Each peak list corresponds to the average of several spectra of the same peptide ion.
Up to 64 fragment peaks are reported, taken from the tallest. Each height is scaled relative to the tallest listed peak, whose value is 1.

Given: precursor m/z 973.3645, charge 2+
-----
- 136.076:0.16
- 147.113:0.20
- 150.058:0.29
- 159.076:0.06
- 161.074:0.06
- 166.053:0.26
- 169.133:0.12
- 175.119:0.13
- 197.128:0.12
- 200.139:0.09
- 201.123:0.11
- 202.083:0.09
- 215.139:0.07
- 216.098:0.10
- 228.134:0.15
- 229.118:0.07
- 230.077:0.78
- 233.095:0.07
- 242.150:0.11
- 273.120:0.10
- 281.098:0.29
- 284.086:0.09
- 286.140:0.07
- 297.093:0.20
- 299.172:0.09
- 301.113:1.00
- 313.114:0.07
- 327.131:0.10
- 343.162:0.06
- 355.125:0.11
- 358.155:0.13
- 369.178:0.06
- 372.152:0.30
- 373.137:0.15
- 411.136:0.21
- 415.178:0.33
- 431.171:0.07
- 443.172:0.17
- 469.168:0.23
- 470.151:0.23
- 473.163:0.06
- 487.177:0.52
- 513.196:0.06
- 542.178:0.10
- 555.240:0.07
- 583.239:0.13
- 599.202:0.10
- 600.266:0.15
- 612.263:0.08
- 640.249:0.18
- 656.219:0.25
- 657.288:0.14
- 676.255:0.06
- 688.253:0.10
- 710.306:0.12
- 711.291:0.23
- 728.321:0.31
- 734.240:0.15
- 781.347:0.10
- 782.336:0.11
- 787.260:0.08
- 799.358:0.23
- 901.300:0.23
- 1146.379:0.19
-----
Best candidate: N(+0.98)DAADLGAAGGMGGMGGMGGMM(+15.99) 80%; else N(+0.98)DAADLGAAGGMGGMGGMGGM(+15.99)M 5%
Same sequence; the site is what is uncertain.
Source protein: Chaperonin GroEL (groEL, P0A6F5)
Residues: 527-548
Protein's organism: Escherichia coli
Assigned peaks for the first candidate: 166.053 y1 | 233.095 y2-CH4SO | 242.150 LGA internal | 284.086 b3-H2O | 286.140 DLG internal | 297.093 y2 | 355.125 b4-H2O | 373.137 b4 | 411.136 y4 | 470.151 b5-H2O | 542.178 y5 | 583.239 b6-H2O | 599.202 y6 | 640.249 b7-H2O | 656.219 y7 | 711.291 b8-H2O | 782.336 b9-H2O | 787.260 y8 | 901.300 y10 | 1146.379 y13

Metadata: In terms of species, the sample is from Escherichia coli. Fragmentation mode: HCD.